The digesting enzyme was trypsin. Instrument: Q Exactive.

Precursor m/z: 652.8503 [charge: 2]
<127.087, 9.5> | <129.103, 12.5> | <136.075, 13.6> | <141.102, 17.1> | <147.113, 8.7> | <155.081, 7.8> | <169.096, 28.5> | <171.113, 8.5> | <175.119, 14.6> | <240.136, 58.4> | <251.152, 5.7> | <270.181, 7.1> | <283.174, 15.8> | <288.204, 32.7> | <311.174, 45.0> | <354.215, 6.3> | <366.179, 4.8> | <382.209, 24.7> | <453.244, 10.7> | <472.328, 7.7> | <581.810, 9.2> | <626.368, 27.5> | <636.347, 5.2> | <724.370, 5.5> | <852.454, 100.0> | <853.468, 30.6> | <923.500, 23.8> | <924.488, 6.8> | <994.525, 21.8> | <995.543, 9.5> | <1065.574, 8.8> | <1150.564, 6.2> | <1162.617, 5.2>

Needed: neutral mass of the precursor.
Computed: 1303.686 Da. Method: (m/z − 1.00728) × 2.

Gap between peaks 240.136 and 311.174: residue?
The observed gap, 71.038, agrees with the residue mass of alanine (A), 71.037.

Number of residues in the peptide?
It contains 13 residues.

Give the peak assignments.
147.11 (y1 +K) | 626.37 (y5) | 852.45 (y7 +PE) | 923.50 (y8 +A) | 994.53 (y9 +A) | 1065.57 (y10 +A) | 1162.62 (y11 +P) | 581.81 (y11 2+) | 240.14 (b3 +AAP) | 311.17 (b4 +A) | 382.21 (b5 +A) | 453.24 (b6 +A) | 129.10 (y1-H2O) | 354.22 (a5) | 141.10 (int. AP-CO) | 169.10 (int. AP)

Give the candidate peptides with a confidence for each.
1) AAPAAAPEPERPK: 99%

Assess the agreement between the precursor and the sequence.
The calculated m/z equals 652.8515; accordingly, the error equals -1.8 ppm.